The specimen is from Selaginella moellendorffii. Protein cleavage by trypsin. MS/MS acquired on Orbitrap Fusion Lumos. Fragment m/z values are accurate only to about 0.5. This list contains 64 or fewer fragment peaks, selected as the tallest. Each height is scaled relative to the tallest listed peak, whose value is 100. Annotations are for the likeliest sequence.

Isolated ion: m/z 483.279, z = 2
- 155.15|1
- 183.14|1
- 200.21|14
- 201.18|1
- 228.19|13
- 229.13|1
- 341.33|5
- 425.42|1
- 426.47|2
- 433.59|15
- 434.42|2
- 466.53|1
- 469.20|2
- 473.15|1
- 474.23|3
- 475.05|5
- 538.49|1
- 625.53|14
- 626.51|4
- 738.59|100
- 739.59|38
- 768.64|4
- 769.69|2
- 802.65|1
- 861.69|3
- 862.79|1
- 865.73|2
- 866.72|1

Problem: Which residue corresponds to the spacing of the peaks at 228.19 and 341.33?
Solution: The spacing of 113.14 matches leucine or isoleucine (L/I), whose residue mass is 113.08.

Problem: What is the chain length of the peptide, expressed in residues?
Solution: 8 residues in total.

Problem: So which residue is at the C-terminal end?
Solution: Lysine, i.e. K.

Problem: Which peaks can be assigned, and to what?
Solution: y(6) at 738.59, y(6) isotope at 739.59, y(5) at 625.53, a(2) at 200.21, b(2) at 228.19, b(3) at 341.33, y(5) isotope at 626.51, prec-H2O(2+) at 474.23, y(3) at 425.42

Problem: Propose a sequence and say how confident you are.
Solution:
1. NIISLFMK - 0.99

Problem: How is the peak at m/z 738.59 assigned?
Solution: m/z 738.59: y(6), the last 6 residues (ISLFMK), charge 1+.

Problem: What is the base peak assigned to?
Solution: The peak at m/z 738.59 comes from y(6), that is, the last 6 residues (ISLFMK), charge 1+.